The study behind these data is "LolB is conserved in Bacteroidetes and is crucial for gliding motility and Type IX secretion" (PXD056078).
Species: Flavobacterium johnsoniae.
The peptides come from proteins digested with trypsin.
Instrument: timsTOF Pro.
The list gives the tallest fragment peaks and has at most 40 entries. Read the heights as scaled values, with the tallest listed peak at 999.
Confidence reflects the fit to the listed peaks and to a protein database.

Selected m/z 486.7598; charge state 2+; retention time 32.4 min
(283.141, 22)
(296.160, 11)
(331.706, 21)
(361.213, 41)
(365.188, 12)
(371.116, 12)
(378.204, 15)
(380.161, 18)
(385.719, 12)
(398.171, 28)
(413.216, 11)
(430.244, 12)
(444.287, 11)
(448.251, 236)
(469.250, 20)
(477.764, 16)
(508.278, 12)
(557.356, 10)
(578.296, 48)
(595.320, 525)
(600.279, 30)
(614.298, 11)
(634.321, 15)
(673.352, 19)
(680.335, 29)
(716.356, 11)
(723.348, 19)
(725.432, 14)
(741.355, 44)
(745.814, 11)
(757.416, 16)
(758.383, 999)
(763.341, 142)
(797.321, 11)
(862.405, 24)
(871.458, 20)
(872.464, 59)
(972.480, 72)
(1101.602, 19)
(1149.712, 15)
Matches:
1. TLYFSVSR (99%)
PTMs: none | Molecular formula: C45H69N11O13 | Monoisotopic mass: 971.5076 Da | Mass error: -2.7 ppm | Explained intensity: 75% | Protein match: Iron complex outermembrane recepter protein (SAMN05444388_103414, A0A1M5LCE9) | Taxon: Flavobacterium johnsoniae | Order taken from the database: V6-R8
Annotated peaks: y3 at 361.213; b3 at 378.204; int(YFS-H2O) at 380.161; int(YFS) at 398.171; y4-H2O at 430.244; y4 at 448.251; precursor-H2O++ at 477.764; y5-NH3 at 578.296; y5 at 595.320; y6-NH3 at 741.355; y6 at 758.383; y7 at 871.458